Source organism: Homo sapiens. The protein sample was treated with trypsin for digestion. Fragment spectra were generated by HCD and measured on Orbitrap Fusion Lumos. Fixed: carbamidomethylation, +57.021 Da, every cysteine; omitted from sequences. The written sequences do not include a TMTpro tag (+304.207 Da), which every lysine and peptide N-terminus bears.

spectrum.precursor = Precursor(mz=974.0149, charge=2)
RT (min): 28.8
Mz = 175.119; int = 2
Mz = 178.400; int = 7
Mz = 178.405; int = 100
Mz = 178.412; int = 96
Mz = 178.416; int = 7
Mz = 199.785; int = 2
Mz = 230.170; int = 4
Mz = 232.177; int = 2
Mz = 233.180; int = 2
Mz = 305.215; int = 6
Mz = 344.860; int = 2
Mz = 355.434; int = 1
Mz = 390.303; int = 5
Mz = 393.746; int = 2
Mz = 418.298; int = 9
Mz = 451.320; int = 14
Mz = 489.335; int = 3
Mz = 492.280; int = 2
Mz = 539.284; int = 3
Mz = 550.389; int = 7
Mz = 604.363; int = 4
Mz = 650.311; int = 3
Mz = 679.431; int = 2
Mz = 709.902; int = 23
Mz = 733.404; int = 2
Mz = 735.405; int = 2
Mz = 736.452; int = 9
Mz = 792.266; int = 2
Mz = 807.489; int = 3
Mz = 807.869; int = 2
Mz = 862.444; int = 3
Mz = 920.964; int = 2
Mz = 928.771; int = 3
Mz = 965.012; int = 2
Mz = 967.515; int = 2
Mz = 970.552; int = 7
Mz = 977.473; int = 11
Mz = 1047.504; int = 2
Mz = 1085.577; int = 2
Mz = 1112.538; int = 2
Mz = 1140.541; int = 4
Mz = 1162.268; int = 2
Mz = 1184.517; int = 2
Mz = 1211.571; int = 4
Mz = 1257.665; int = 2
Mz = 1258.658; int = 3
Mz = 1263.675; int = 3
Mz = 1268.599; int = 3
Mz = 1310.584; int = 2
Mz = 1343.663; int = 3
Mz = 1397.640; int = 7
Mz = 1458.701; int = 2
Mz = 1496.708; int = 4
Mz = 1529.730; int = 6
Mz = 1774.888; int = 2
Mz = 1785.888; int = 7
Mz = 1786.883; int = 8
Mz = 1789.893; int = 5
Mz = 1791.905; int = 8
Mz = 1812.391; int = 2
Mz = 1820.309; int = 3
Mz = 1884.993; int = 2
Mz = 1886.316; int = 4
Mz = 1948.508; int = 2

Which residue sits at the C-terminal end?
It is lysine (K).

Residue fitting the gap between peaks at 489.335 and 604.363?
Peak-to-peak difference 115.028; matches aspartate (D), residue mass 115.027.

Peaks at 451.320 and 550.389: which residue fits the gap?
Delta = 99.069; match: valine (V) (residue mass 99.068).

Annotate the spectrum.
451.320 is y1 +K, 550.389 is y2 +V, 679.431 is y3 +E, 736.452 is y4 +G, 807.489 is y5 +A, 970.552 is y6 +Y, 1085.577 is y7 +D, 1343.663 is y9 +EE, 1458.701 is y10 +D, 1529.730 is y11 +A, 418.298 is b1 +I, 489.335 is b2 +A, 604.363 is b3 +D, 733.404 is b4 +E, 862.444 is b5 +E, 977.473 is b6 +D, 1140.541 is b7 +Y, 1211.571 is b8 +A, 1268.599 is b9 +G, 1397.640 is b10 +E, 1496.708 is b11 +V, 390.303 is a1, 1112.538 is a7, 965.012 is p-H2O++, 305.215 is whole tag

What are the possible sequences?
IADEEDYAGEVK
P(correct): 99%

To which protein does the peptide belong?
Protein disulfide-isomerase A4 (PDIA4, P13667), residues 452 to 463.

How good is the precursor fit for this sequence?
The error is +1.2 ppm, given a calculated m/z of 974.0138.

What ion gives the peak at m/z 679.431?
The peak at m/z 679.431 is assigned to y3, which represents the last 3 residues (EVK), charge 1+.

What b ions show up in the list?
b1, b2, b3, b4, b5, b6, b7, b8, b9, b10 and b11.